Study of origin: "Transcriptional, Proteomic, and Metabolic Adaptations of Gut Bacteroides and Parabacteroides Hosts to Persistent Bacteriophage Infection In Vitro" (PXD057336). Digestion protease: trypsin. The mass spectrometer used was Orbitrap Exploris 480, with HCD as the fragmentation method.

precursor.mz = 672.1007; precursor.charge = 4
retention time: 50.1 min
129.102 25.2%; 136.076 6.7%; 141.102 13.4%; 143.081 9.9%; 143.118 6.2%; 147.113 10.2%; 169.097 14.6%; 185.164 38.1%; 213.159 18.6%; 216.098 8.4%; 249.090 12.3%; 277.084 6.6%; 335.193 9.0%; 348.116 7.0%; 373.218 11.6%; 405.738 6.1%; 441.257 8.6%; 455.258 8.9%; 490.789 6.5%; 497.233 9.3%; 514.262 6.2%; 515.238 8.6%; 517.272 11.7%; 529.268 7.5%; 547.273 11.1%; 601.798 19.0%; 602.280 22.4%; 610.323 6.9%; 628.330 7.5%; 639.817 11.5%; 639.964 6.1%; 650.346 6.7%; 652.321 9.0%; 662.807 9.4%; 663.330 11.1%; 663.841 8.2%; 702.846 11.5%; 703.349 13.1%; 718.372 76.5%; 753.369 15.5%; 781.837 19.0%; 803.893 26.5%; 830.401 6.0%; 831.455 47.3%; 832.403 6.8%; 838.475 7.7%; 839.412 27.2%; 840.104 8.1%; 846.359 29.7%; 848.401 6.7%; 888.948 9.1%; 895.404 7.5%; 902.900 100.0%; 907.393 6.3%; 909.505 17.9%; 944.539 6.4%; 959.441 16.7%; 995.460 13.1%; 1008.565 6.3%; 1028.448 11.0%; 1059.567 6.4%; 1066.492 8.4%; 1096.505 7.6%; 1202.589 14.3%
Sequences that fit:
1) APIAEKEVAVATTTTPEKAETPN[+0.9840]STK	0.95
Calculated mass: 2684.3756 Da | Mass error: -0.7 ppm | Explained intensity: 29% | Protein match: Transcription termination factor Rho (rho, A0AAQ0RRM6) | Protein's organism: Bacteroides intestinalis | Observed mass: 2684.374 Da
Marked peaks: 129.10 (y1-H2O) | 141.10 (a2) | 147.11 (y1) | 169.10 (b2) | 335.19 (y3) | 455.26 (b9(2+)) | 547.27 (y5) | 601.80 (y11(2+)) | 652.32 (y12(2+)) | 702.85 (y13(2+)) | 703.35 (y13(2+) isotope) | 753.37 (y14(2+)) | 803.89 (y15(2+)) | 839.41 (y16(2+)) | 848.40 (y8) | 888.95 (y17(2+)) | 909.51 (b9) | 1008.57 (b10) | 1202.59 (y11)